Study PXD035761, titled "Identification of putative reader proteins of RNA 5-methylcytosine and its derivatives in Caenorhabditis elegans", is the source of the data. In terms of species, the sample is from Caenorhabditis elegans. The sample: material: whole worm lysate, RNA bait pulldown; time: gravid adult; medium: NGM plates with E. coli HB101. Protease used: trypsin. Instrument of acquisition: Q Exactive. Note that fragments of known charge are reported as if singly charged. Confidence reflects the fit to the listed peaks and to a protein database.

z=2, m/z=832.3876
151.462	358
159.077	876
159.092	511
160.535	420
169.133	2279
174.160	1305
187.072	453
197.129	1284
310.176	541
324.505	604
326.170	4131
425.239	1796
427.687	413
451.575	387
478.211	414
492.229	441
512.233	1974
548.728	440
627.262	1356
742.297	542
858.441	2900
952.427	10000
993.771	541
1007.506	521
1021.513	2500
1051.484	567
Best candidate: DATPVEVPIDN(+0.98)SDYK
Estimated probability: 0.99
Competing matches: none
Mods: deamidation on N11
Theoretical neutral mass: 1662.7625 Da
Explained intensity: 69%
Cleavages seen: 7 of 14
Protein match: Coatomer subunit alpha (copa-1, Q9N4H7)
Protein positions: 588-602
Organism: Caenorhabditis elegans
Peak annotations:
| m/z | ion |
|---|---|
| 159.077 | a2 |
| 169.133 | internal-PV-CO |
| 187.072 | b2 |
| 197.129 | internal-PV |
| 310.176 | y2 |
| 326.170 | internal-PVE |
| 425.239 | internal-PVEV |
| 512.233 | y4 |
| 627.262 | y5 |
| 742.297 | y6 |
| 952.427 | y8 |
| 1051.484 | y9 |